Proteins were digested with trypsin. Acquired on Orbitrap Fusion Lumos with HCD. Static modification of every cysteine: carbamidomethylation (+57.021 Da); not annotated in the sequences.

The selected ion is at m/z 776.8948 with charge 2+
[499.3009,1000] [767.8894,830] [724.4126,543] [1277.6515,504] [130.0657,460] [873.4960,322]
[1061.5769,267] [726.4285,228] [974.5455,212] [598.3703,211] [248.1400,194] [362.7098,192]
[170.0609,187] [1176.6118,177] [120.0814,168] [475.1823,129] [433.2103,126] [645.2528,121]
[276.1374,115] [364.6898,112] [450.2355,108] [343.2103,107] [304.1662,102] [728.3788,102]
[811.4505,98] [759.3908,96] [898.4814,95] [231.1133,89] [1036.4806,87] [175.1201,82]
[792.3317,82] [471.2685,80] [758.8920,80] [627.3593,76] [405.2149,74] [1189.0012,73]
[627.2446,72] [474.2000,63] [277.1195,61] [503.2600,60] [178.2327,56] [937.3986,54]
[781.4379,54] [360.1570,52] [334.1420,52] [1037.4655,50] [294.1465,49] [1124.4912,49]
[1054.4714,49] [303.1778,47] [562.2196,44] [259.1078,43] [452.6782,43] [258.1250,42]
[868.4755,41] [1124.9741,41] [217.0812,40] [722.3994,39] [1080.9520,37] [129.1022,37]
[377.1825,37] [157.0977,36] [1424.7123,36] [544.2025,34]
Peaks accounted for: 175.1201 is y(1) +R; 303.1778 is y(2) +Q; 499.3009 is y(4) +PV; 598.3703 is y(5) +V; 726.4285 is y(6) +Q; 873.4960 is y(7) +F; 974.5455 is y(8) +T; 1061.5769 is y(9) +S; 1176.6118 is y(10) +D; 1277.6515 is y(11) +T; 1424.7123 is y(12) +F; 276.1374 is b(2) +QF; 377.1825 is b(3) +T; 258.1250 is b(2)-H2O; 259.1078 is b(2)-NH3; 360.1570 is b(3)-NH3; 474.2000 is b(4)-H2O; 475.1823 is b(4)-NH3; 562.2196 is b(5)-NH3; 937.3986 is b(8)-H2O; 1036.4806 is b(9)-H2O; 1037.4655 is b(9)-NH3; 248.1400 is a(2); 767.8894 is p-H2O++; 217.0812 is internal-TD; 120.0814 is imm. F
Rank 1: QFTDSTFQVPVQR - almost certain, 99%
Modifications: none | Molecular formula: C69H105N19O22 | Calculated monoisotopic mass: 1551.7682 Da | Error: +4.4 ppm | Matched intensity: 57% | Bonds covered: 11 of 12 | Measured neutral mass: 1551.775 Da | Stretches of unproven order: P10-V11